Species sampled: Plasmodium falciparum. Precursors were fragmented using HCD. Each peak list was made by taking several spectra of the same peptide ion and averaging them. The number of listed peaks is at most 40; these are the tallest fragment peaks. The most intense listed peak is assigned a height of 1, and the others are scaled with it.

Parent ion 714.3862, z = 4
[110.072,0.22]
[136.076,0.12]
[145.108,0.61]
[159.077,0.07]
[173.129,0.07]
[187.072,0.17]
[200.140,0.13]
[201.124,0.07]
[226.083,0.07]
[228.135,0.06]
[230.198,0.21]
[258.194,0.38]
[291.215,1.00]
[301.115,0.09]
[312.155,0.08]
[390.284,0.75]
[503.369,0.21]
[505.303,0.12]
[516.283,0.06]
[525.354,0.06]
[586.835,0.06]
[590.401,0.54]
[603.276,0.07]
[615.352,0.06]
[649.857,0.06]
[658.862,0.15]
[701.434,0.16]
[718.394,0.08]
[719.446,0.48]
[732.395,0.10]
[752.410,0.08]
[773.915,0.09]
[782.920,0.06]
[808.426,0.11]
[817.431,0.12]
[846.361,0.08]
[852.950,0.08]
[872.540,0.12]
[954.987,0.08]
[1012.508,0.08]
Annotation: H immonium at 110.072 | Y immonium at 136.076 | tag ion at 145.108 | internal SA at 159.077 | internal SL-CO at 173.129 | internal GE at 187.072 | internal NI-CO at 200.140 | internal SL at 201.124 | internal NI at 228.135 | a1 at 230.198 | b1 at 258.194 | y1 at 291.215 | internal GEN at 301.115 | y2 at 390.284 | y3 at 503.369 | b8 2+ at 505.303 | internal PGLTF at 516.283 | b4 at 525.354 | b9 2+ at 586.835 | y4 at 590.401 | internal PGLTFV at 615.352 | b11-H2O 2+ at 649.857 | b11 2+ at 658.862 | y5-H2O at 701.434 | y5 at 719.446 | b12 2+ at 732.395 | b13-H2O 2+ at 773.915 | b13 2+ at 782.920 | b14-H2O 2+ at 817.431 | b15-H2O 2+ at 852.950 | b7 at 872.540 | b17 2+ at 954.987
Peptide matches:
  [iTRAQ4plex]-IPGLTFVHYSGFTSAGENIESLVK[iTRAQ4plex]: confident
PTMs: an iTRAQ 4-plex tag on the N-terminus and an iTRAQ 4-plex tag on K24; Molecular formula: C126[13C]6H204N30[15N]2O38; Calculated monoisotopic mass: 2853.5156 Da; Explained intensity: 91%; Bonds covered: 14 of 23